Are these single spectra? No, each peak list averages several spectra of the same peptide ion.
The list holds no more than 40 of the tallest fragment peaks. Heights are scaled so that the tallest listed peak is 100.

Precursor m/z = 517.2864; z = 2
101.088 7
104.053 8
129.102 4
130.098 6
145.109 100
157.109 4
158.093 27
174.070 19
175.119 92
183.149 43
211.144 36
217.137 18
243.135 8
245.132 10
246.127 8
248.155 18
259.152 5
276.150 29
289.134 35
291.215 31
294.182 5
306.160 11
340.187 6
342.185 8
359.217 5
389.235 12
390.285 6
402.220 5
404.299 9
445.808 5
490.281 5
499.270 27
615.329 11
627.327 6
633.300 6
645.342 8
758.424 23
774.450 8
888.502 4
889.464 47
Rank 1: [+144.1021]-MLEPIMR (prob. 0.99)
Formula: C42[13C]3H80N11[15N]O11S2
Calculated mass: 1032.5582 Da
Bonds covered: 5 of 6
From protein: Elongation factor G, chloroplastic (CPEFG, Q9SI75)
Residues the ladder does not order: E3-P4
Fragment matches: 104.053 Imm-M, 145.109 whole tag, 157.109 y1-H2O, 158.093 y1-NH3, 175.119 y1, 183.149 int PI-CO, 211.144 int PI, 217.137 int IM-CO, 243.135 int LE, 245.132 int IM, 248.155 a1, 276.150 b1, 289.134 y2-NH3, 306.160 y2, 340.187 int LEP, 342.185 int PIM, 389.235 b2, 402.220 y3-NH3, 490.281 a3, 499.270 y4-NH3, 615.329 b4, 627.327 y5-H2O, 645.342 y5, 758.424 y6

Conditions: The analysed material came from Arabidopsis thaliana. Fragmentation mode: HCD.